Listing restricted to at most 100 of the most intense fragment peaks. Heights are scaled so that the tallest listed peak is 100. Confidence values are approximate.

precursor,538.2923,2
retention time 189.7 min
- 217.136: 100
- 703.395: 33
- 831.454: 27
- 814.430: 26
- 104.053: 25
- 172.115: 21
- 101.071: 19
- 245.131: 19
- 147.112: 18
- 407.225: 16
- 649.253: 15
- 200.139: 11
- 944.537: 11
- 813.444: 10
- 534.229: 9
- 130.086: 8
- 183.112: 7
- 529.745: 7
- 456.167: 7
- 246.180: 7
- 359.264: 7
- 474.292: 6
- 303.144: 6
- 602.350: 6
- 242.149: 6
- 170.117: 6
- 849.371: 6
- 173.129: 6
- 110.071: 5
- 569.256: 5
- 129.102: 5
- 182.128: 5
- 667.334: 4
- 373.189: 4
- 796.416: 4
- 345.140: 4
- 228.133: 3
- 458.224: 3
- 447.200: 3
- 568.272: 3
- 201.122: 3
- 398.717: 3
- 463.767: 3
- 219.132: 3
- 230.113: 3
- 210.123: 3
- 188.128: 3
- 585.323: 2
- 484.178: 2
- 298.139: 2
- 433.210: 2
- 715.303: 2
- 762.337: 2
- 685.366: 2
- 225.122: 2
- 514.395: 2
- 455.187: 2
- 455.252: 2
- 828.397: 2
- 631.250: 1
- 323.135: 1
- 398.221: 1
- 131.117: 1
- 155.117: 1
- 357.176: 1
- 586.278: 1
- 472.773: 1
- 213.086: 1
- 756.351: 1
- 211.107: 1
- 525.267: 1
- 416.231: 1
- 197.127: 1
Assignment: MLQTQDLVK
Conf.: 99%
PTMs: none; Chemical formula: C46H82N12O15S; Calculated mass: 1074.5743 Da; Explained intensity: 67%; Backbone bonds with an ion: 8 of 8; From protein: Delta(3,5)-Delta(2,4)-dienoyl-CoA isomerase, mitochondrial (ECH1, Q13011); Position in protein: 301-309
What each peak is: immonium Q 101.071 | immonium M 104.053 | y1-18 129.102 | y1-17 130.086 | y1 147.112 | a2 217.136 | int QT 230.113 | int LQ 242.149 | b2 245.131 | y2 246.180 | int TQD 345.140 | int QDL 357.176 | y3 359.264 | b3 373.189 | y7-18(2+) 407.225 | y7(2+) 416.231 | int TQDL 458.224 | y8-18(2+) 463.767 | y8(2+) 472.773 | y4 474.292 | y5-17 585.323 | y5 602.350 | y6 703.395 | y7-18 813.444 | y7-17 814.430 | y7 831.454 | y8 944.537

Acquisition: The sample comes from Homo sapiens. Conditions of this sample: extract: multidrug inhibitor bead kinase enrichment; method: 2 m monolithic silica-C18 column, Q Exactive. Tandem mass spectra were obtained by HCD.